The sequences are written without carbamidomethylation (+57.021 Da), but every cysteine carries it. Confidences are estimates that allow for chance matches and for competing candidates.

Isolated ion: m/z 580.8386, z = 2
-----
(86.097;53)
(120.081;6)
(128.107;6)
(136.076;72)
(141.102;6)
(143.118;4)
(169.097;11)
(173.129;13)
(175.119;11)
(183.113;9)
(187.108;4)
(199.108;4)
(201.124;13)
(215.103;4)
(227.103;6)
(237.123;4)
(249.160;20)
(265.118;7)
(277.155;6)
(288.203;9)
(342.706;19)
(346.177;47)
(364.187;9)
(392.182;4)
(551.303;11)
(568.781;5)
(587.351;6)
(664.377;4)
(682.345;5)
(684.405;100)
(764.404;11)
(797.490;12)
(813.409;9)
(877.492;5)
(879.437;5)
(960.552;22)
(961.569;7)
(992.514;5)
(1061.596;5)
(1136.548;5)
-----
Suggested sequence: VTYLPGLELR
Certainty: firm, 99%
Modifications: none
Calculated monoisotopic mass: 1159.6601 Da
Matched intensity: 79%
Bond coverage: 7 of 9
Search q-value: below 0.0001
Residues the ladder does not order: G6-E8
Annotation: 86.097 imm. L/I, 136.076 imm. Y, 173.129 a2+, 175.119 y1+, 183.113 b2-H2O+, 201.124 b2+, 237.123 int. TY-CO, 249.160 int. YL-CO, 265.118 int. TY, 277.155 int. YL, 288.203 y2+, 342.706 y6++, 346.177 b3-H2O+, 364.187 b3+, 587.351 y5+, 684.405 y6+, 797.490 y7+, 960.552 y8+, 961.569 y8+ 13C, 1061.596 y9+

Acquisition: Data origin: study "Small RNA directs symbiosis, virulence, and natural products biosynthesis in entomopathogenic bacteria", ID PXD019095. Organism of origin: Photorhabdus laumondii. Proteolysis was carried out with trypsin. Tandem mass spectra were obtained on Q Exactive.